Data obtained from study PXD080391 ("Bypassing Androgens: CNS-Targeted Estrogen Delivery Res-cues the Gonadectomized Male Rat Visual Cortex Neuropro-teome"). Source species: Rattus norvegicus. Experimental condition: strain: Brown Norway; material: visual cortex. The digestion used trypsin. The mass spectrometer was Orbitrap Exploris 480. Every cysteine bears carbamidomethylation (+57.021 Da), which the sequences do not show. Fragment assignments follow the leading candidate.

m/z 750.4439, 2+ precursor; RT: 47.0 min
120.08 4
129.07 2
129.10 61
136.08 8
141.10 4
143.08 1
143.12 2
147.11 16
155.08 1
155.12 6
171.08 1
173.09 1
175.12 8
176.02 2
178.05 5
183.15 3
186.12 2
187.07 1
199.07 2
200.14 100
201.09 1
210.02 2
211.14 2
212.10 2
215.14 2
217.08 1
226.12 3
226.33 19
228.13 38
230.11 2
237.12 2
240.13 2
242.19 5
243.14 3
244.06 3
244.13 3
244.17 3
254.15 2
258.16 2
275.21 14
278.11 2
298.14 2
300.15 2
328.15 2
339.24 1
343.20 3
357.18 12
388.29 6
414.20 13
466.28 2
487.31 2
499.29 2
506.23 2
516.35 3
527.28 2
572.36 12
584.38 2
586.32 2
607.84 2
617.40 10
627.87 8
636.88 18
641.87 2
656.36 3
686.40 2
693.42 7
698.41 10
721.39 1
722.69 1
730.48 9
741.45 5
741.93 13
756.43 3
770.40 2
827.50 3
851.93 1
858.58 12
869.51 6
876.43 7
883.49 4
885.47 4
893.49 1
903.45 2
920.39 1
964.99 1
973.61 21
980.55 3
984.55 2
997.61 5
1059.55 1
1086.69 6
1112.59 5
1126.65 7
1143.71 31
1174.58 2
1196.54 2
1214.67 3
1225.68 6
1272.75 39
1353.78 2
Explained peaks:
129.10  y1-18
147.11  y1
187.07  int(EG)
200.14  a2
212.10  int(TQ-18)
215.14  int(LT)
228.13  b2
230.11  int(TQ)
242.19  int(KL)
243.14  int(IE)
244.13  int(DK)
275.21  y2
300.15  int(IEG)
343.20  int(LTQ)
357.18  b3
388.29  y3
414.20  b4
487.31  y8^2
499.29  a5
516.35  y4
527.28  b5
572.36  y10^2
617.40  y5
627.87  y11-18^2
636.88  y11^2
693.42  y12^2
730.48  y6
741.93  precursor-17^2
770.40  b7
858.58  y7
883.49  b8
973.61  y8
1086.69  y9
1112.59  b10
1143.71  y10
1225.68  b11
1272.75  y11
1353.78  b12
Candidate sequences:
- NIEGIDKLTQLKK (confidence 99%)
Molecular formula: C66H118N18O21 | Monoisotopic mass: 1498.8719 Da | Bond coverage: 12 of 12 | Order not fixed by the main ion series: none